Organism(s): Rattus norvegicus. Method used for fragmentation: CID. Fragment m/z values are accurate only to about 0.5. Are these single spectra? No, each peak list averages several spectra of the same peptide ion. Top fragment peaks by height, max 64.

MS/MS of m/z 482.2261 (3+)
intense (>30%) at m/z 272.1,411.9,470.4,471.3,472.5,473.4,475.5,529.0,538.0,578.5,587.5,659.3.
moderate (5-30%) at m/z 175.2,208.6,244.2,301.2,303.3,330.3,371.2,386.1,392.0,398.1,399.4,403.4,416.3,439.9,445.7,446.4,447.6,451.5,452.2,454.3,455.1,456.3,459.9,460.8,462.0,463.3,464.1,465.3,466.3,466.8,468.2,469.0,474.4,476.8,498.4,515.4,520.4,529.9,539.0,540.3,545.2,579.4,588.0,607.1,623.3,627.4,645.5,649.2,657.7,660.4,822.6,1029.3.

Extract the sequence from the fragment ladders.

With a charge of 3+, the precursor at m/z 482.2261 amounts to 1443.656 Da as a neutral molecule.

Start at 19.018 (water plus a proton) and follow the y series from the C-terminus:
y1 175.2: +156.2 = R
y2 303.3: +128.1 = K/Q
y3 416.3: +113.0 = L/I
y4 545.2: +128.9 = E
y5 659.3: +114.1 = N
y6 822.6: +163.3 = Y
Between the last y ion and the whole peptide (MH+): 622.1 = residues left unassigned

b ladder from the N-terminus, baseline proton = 1.007:
b2 272.1: +271.1 = a gap that may be D + R (this step gives no order)
b3 371.2: +99.1 = V
b5 623.3: +252.1 = a gap that may be D + H (this step gives no order)
b? 1029.3: +406.0 = residues left unassigned
Delta mass, final b ion to full peptide (MH+ minus water): 397.4 = residues left unassigned

Partial sequence: <271.1>V<252.1>YNEL(K/Q)R. L = Leu or Ile.

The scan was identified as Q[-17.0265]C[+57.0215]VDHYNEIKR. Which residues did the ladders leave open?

The gap of 271.1 is Q[-17.0265]C[+57.0215], calculated 271.063.
The gap of 252.1 is DH, calculated 252.086.
Peptide mass: 1443.656 Da (calculated).

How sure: 0.99
Assigned peaks: 175.2 -> y1, 272.1 -> b2, 303.3 -> y2, 330.3 -> y5^2, 371.2 -> b3, 411.9 -> y6^2, 416.3 -> y3, 468.2 -> b4-18, 515.4 -> b8^2, 538.0 -> y8^2, 545.2 -> y4, 587.5 -> y9^2, 623.3 -> b5, 659.3 -> y5, 660.4 -> y5 M+1, 822.6 -> y6, 1029.3 -> b8